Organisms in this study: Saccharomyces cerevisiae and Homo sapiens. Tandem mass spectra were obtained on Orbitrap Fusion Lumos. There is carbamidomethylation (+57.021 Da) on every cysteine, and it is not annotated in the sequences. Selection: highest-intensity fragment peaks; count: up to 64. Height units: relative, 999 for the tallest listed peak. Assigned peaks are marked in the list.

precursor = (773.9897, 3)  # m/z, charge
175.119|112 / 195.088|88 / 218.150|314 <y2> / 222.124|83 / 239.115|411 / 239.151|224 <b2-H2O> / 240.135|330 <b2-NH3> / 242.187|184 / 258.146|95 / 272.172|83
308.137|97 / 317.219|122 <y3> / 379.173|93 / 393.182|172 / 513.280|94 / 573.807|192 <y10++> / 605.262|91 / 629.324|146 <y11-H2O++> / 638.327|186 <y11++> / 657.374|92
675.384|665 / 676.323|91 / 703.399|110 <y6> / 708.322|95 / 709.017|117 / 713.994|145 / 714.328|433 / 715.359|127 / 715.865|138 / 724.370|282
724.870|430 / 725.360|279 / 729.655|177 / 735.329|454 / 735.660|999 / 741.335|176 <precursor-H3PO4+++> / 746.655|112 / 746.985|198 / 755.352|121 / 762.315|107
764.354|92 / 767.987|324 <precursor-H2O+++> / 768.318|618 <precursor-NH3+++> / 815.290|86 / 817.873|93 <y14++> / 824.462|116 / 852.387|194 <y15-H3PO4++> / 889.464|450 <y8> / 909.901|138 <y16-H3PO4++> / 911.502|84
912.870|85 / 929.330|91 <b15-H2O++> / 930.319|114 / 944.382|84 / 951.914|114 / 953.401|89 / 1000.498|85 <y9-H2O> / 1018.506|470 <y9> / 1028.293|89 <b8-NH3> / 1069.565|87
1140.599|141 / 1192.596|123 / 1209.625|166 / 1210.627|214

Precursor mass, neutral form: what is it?
Using (m/z − 1.00728) × 3, the mass is 2318.947 Da.

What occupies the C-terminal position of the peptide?
The residue is lysine (K).

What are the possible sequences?
QKM(+15.99)DS(+79.97)DEDEKEGEEEKVAK 99%

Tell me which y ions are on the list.
y2, y3, y6, y8, y9, y10, y11 and y14.

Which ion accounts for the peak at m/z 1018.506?
What appears at m/z 1018.506 is y9, namely the last 9 residues (EGEEEKVAK), charge 1+.